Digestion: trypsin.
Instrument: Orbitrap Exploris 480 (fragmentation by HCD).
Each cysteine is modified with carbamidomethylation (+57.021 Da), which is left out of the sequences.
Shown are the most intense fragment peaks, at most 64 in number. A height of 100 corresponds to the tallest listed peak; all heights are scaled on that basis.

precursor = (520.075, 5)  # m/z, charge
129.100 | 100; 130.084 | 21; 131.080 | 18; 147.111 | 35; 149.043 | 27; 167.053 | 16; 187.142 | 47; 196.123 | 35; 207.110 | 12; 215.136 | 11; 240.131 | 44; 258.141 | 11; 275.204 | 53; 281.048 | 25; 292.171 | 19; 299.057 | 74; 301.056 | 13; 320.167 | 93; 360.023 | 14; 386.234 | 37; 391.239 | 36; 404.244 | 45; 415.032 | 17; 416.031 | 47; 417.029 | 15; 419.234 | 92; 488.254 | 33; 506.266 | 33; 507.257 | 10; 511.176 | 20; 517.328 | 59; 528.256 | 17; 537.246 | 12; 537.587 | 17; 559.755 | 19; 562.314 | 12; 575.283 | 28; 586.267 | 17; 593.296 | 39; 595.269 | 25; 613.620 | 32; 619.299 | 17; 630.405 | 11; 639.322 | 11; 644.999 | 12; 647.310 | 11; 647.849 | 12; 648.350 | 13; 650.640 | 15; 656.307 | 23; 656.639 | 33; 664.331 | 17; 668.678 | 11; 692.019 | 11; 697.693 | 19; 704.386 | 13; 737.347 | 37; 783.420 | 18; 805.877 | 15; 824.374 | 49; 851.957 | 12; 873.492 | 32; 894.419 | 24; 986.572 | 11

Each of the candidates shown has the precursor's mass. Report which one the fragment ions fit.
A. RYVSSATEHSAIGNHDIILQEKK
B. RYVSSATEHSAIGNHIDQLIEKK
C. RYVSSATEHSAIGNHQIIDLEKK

Answer B: RYVSSATEHSAIGNHIDQLIEKK.

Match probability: 99%
Fragment matches: 129.100 -> y1-H2O, 130.084 -> y1-NH3, 147.111 -> y1, 240.131 -> internal EK-H2O, 258.141 -> internal EK, 275.204 -> y2, 292.171 -> a2, 320.167 -> b2, 386.234 -> y3-H2O, 391.239 -> a3, 404.244 -> y3, 419.234 -> b3, 488.254 -> b4-H2O, 506.266 -> b4, 517.328 -> y4, 537.587 -> b15+++, 559.755 -> b10++, 562.314 -> y9++, 575.283 -> b16+++, 586.267 -> b11-H2O++, 593.296 -> b5, 595.269 -> b11++, 613.620 -> b17+++, 630.405 -> y5, 644.999 -> y17+++, 647.310 -> b6-NH3, 647.849 -> y11++, 648.350 -> y11++ isotope, 656.307 -> b18+++, 656.639 -> b18+++ isotope, 664.331 -> b6, 668.678 -> y18+++, 697.693 -> y19+++, 704.386 -> y12++, 737.347 -> b14++, 783.420 -> y14++, 805.877 -> b15++, 851.957 -> y15++, 873.492 -> y7, 894.419 -> b8, 986.572 -> y8